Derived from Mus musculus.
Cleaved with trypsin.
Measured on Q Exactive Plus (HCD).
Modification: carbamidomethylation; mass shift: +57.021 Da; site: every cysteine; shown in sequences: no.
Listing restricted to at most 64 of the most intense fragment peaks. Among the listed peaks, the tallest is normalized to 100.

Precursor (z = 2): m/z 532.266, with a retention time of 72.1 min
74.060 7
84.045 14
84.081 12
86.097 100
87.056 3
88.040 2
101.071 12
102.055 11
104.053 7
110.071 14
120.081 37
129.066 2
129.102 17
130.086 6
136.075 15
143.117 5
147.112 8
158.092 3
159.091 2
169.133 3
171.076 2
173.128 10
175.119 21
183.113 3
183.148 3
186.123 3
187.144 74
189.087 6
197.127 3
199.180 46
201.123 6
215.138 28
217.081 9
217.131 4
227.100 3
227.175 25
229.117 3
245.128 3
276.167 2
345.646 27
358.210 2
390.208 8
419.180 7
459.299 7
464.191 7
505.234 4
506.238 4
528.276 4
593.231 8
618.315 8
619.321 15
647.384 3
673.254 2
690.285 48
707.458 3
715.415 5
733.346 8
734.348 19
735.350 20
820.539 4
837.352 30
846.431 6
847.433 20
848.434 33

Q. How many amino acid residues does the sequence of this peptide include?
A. It contains 8 residues.

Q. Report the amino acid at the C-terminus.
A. Residue: arginine (R).

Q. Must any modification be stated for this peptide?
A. No, none.

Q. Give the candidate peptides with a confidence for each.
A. LIFPECER (0.99)

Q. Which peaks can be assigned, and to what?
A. 175.119 (y1+ +R), 464.191 (y3+ +CE), 593.231 (y4+ +E), 690.285 (y5+ +P), 345.646 (y5++), 837.352 (y6+ +F), 419.180 (y6++), 227.175 (b2+ +LI), 158.092 (y1-NH3+), 673.254 (y5-NH3+), 199.180 (a2+), 217.131 (internal FP-CO), 227.100 (internal PE), 245.128 (internal FP), 358.210 (internal IFP), 84.045 (imm E-H2O), 86.097 (imm L/I), 102.055 (imm E), 120.081 (imm F)

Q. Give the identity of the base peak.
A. The ion observed at m/z 86.097 is imm L/I. It represents the immonium ion of leucine or isoleucine.

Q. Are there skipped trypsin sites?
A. Count: 0.